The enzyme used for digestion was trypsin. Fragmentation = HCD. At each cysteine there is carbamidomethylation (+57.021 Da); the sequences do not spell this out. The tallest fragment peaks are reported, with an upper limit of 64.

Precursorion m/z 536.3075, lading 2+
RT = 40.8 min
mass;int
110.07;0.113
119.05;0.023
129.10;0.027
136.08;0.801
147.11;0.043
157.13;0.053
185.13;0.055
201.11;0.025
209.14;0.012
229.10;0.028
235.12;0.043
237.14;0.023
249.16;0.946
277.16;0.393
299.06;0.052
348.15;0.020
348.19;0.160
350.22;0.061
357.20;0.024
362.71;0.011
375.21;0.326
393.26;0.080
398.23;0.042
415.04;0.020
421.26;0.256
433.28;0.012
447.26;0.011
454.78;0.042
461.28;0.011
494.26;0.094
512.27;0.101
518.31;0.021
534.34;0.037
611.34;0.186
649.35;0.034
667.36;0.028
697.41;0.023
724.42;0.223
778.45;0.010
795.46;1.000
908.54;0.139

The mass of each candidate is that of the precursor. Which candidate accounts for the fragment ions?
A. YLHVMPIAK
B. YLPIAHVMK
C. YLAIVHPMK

(C)
Matches among the b and y ions: 6 for A, 7 for B and 14 for C.

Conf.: confident, 99%
Interpreted peaks:
110.07,Imm-H
129.10,y1-H2O
136.08,Imm-Y
147.11,y1
157.13,int LA-CO
185.13,int LA
201.11,int PM-CO
209.14,int VH-CO
229.10,int PM
235.12,int HP
237.14,int VH
249.16,a2
277.16,b2
348.19,b3
350.22,int IVH
357.20,y3-H2O
362.71,y6^2
375.21,y3
398.23,y7^2
421.26,int AIVH
433.28,a4
454.78,y8^2
461.28,b4
494.26,y4-H2O
512.27,y4
611.34,y5
697.41,b6
724.42,y6
795.46,y7
908.54,y8